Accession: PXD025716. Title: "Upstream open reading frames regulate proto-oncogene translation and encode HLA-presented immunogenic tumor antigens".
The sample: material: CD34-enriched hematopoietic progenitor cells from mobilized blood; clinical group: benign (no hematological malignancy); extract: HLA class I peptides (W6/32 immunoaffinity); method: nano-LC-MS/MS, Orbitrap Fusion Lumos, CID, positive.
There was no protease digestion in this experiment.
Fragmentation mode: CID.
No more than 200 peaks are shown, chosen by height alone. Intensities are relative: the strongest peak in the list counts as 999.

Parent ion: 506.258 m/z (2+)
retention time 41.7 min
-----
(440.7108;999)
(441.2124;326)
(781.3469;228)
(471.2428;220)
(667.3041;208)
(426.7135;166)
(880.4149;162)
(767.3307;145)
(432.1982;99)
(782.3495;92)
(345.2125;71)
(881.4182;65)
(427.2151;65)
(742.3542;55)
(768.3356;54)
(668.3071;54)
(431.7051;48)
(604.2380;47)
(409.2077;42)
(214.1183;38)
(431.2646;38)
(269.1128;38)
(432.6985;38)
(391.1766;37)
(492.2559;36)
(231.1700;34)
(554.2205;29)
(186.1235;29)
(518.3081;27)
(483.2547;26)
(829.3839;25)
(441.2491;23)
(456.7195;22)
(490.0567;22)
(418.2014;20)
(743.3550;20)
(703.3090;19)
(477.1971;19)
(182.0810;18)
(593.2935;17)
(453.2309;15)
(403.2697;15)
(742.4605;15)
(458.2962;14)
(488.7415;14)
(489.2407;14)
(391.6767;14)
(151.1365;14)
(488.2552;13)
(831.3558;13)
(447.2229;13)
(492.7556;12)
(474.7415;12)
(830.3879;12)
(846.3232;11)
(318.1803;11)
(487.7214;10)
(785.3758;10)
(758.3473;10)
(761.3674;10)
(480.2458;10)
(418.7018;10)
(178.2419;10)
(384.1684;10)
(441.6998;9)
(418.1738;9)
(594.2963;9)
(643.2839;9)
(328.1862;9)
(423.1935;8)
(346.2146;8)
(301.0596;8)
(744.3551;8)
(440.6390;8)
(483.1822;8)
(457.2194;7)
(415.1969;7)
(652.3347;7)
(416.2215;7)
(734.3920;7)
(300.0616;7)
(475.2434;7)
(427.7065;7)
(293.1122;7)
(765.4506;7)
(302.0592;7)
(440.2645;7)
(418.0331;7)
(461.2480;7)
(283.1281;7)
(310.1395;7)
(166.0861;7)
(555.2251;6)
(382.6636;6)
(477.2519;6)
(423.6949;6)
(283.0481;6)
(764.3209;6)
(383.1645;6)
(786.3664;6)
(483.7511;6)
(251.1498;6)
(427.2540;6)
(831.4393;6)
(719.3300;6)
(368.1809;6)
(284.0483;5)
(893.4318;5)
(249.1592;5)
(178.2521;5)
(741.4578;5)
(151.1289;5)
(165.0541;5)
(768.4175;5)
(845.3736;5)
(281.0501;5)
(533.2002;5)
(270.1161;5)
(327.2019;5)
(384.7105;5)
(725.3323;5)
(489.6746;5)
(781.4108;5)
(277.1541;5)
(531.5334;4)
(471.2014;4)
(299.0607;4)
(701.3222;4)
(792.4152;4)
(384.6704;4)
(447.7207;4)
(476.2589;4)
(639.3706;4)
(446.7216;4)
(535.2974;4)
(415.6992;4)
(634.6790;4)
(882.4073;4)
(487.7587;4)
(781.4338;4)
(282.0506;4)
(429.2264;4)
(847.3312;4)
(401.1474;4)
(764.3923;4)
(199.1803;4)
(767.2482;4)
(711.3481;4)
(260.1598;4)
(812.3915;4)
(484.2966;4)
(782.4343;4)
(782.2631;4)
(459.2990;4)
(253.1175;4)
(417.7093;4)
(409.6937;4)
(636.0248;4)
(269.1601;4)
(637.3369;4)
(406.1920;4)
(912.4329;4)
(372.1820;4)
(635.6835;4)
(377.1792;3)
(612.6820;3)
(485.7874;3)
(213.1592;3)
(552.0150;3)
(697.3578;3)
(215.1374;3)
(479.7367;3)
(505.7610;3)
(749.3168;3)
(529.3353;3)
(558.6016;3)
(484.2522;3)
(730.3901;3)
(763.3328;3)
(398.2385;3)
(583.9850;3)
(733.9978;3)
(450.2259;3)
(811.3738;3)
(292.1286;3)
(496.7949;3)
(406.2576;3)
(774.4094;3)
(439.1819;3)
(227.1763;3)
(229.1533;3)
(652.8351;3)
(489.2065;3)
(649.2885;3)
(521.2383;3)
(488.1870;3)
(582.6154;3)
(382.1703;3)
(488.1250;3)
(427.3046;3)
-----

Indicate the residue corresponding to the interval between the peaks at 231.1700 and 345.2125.
The peaks are 114.0425 apart, matching asparagine (N) with residue mass 114.0429.

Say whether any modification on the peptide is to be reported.
No reportable modification.

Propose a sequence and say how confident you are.
THDEAINVL
Assignment confidence: high, 99%

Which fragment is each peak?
{"440.7108": "b8++", "441.2124": "b8++ M+1", "781.3469": "b7+", "667.3041": "b6+", "880.4149": "b8+", "432.1982": "b8-NH3++", "345.2125": "y3+", "881.4182": "b8+ M+1", "668.3071": "b6+ M+1", "431.7051": "b8-H2O++", "214.1183": "NV internal", "432.6985": "b8-NH3++ M+1", "391.1766": "b7++", "231.1700": "y2+", "554.2205": "b5+", "186.1235": "NV-CO internal", "458.2962": "y4+", "391.6767": "b7++ M+1", "447.2229": "y8-NH3++", "328.1862": "y3-NH3+", "346.2146": "y3+ M+1", "483.1822": "b4+", "555.2251": "b5+ M+1", "382.6636": "b7-NH3++", "764.3209": "b7-NH3+", "383.1645": "b7-NH3++ M+1", "893.4318": "y8-NH3+", "327.2019": "y3-H2O+", "447.7207": "y8-NH3++ M+1", "459.2990": "y4+ M+1", "213.1592": "y2-H2O+", "529.3353": "y5+", "763.3328": "b7-H2O+", "398.2385": "AINV internal", "649.2885": "b6-H2O+", "382.1703": "b7-H2O++"}